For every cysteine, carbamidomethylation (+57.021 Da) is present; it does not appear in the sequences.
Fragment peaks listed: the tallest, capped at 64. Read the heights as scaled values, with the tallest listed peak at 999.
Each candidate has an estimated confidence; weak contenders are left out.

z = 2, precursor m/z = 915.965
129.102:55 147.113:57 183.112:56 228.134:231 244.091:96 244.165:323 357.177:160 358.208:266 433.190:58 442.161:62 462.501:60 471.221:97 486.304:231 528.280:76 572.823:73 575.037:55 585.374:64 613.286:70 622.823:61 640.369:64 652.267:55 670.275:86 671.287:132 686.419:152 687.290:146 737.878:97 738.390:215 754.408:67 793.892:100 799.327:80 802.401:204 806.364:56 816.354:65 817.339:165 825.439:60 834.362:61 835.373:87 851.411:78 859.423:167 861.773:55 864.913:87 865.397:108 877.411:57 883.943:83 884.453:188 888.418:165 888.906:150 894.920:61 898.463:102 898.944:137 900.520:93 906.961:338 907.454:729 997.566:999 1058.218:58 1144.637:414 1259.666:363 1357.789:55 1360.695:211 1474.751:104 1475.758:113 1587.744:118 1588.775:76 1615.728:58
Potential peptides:
* LNENTDFPDVTVKNPK: confident
Modifications: none | Formula: C80H127N21O28 | Explained intensity: 69% | Cleavages seen: 14 of 15 | Neutral mass: 1829.915 Da | Residues the ladder does not order: D9-V10
Peak labels: 147.113 = y_1; 244.165 = y_2; 358.208 = y_3; 486.304 = y_4; 585.374 = y_5; 686.419 = y_6; 900.520 = y_8; 997.566 = y_9; 1144.637 = y_10; 572.823 = y_10²⁺; 1259.666 = y_11; 1360.695 = y_12; 1474.751 = y_13; 737.878 = y_13²⁺; 802.401 = y_14²⁺; 859.423 = y_15²⁺; 228.134 = b_2; 357.177 = b_3; 471.221 = b_4; 687.290 = b_6; 834.362 = b_7; 129.102 = y_1-H2O; 793.892 = y_14-NH3²⁺; 670.275 = b_6-NH3; 816.354 = b_7-H2O; 817.339 = b_7-NH3; 806.364 = a_7; 906.961 = prec-H2O²⁺; 907.454 = prec-NH3²⁺; 244.091 = int. NE; 640.369 = int. PDVTVK; 1475.758 = y_13 iso1

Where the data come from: The data were collected using HCD fragmentation. The peptides are synthetic standards.